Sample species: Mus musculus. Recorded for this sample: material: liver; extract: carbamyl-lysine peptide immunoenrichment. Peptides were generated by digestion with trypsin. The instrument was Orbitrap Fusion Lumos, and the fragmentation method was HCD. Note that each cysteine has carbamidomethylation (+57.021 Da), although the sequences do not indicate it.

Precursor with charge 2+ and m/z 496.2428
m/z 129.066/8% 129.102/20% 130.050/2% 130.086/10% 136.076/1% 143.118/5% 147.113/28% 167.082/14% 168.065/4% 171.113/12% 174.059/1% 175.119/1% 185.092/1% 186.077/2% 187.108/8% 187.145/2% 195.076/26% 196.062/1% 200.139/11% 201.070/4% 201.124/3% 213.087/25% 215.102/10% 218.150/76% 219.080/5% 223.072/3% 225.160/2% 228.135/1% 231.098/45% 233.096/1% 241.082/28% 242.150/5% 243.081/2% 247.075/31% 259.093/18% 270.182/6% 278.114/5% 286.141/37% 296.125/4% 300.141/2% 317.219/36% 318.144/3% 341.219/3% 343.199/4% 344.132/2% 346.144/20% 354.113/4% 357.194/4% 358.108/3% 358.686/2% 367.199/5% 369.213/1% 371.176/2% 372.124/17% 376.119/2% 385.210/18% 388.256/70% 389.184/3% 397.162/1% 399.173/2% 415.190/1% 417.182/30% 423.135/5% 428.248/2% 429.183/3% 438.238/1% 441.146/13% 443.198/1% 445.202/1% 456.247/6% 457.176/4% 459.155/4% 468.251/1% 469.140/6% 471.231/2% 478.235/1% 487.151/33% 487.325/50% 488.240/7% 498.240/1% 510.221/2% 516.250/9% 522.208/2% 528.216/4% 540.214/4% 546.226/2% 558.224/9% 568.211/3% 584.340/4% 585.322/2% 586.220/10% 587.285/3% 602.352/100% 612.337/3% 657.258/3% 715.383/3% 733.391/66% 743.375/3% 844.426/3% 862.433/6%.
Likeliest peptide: EEMDVAVAK 0.99
Mods: none
Cleavages seen: 8 of 8
From protein: Bifunctional coenzyme A synthase (Coasy, Q9DBL7)
Measured neutral mass: 990.471 Da
Order taken from the database: none
Assigned peaks: 147.113 = y1, 218.150 = y2, 317.219 = y3, 388.256 = y4, 487.325 = y5, 602.352 = y6, 733.391 = y7, 367.199 = y7++, 862.433 = y8, 259.093 = b2, 129.102 = y1-H2O, 130.086 = y1-NH3, 200.139 = y2-H2O, 201.124 = y2-NH3, 584.340 = y6-H2O, 585.322 = y6-NH3, 715.383 = y7-H2O, 358.686 = y7-NH3++, 844.426 = y8-H2O, 241.082 = b2-H2O, 372.124 = b3-H2O, 487.151 = b4-H2O, 586.220 = b5-H2O, 657.258 = b6-H2O, 231.098 = a2, 143.118 = internal VA-CO, 171.113 = internal VA, 187.108 = internal DV-CO, 215.102 = internal DV, 219.080 = internal MD-CO, 242.150 = internal AVA, 247.075 = internal MD, 270.182 = internal VAV, 286.141 = internal DVA, 341.219 = internal VAVA, 346.144 = internal MDV, 358.108 = internal EMD-H2O, 376.119 = internal EMD, 385.210 = internal DVAV, 417.182 = internal MDVA